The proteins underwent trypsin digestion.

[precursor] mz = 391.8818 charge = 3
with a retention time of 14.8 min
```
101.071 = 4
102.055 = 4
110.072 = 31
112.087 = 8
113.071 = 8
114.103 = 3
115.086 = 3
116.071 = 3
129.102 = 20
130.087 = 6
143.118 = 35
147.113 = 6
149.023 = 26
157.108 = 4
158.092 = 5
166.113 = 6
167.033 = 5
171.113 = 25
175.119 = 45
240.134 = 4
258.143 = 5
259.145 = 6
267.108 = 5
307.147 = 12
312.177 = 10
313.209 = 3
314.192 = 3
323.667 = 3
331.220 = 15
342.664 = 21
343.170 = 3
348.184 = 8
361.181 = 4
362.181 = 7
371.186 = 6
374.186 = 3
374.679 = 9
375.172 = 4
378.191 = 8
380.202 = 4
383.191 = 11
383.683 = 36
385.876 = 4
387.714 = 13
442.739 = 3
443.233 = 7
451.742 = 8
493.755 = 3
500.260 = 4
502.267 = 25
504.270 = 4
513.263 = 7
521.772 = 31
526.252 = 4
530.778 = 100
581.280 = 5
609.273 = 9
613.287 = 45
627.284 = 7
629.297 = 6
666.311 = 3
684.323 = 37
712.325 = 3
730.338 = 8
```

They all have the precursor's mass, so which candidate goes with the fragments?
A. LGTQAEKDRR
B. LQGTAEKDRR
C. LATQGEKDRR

A.

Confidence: high
Fragment annotation: y(1) at 175.119, y(2) at 331.220, y(2)^2 at 166.113, y(6)^2 at 387.714, y(7)^2 at 451.742, y(8)^2 at 502.267, y(9)^2 at 530.778, b(2) at 171.113, b(9)^2 at 500.260, y(1)-H2O at 157.108, y(1)-NH3 at 158.092, y(2)-H2O at 313.209, y(2)-NH3 at 314.192, y(7)-H2O^2 at 442.739, y(7)-NH3^2 at 443.233, y(8)-NH3^2 at 493.755, y(9)-H2O^2 at 521.772, b(4)-NH3 at 383.191, a(2) at 143.118, precursor-H2O^3 at 385.876, EK-H2O internal at 240.134, EK internal at 258.143, immonium Q at 101.071, immonium E at 102.055, immonium R-NH3 at 112.087